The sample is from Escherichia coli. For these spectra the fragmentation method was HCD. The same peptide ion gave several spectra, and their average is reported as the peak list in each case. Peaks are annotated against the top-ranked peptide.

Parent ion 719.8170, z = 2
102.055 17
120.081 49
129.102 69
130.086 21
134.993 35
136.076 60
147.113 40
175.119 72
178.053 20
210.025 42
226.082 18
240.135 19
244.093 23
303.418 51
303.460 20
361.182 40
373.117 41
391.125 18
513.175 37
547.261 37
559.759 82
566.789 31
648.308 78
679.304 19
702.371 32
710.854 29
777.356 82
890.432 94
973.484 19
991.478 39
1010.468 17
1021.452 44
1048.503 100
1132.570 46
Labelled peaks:
175.119 → y1 +R
361.182 → y3 +AD
547.261 → y4 +W
648.308 → y5 +T
777.356 → y6 +E
890.432 → y7 +L
991.478 → y8 +T
1048.503 → y9 +G
244.093 → b2 +EN
391.125 → b3 +M[+15.9949]
973.484 → y8-H2O
226.082 → b2-H2O
373.117 → b3-H2O
102.055 → a1
Proposed peptide: ENM[+15.9949]GTLETWADR
Confidence: very strong, 99%
Other contenders: -
Chemical formula: C59H91N17O23S
Monoisotopic mass: 1437.6194 Da
Cleavages seen: 9 of 11
Residues whose order the peaks leave open: E1-N2, A10-D11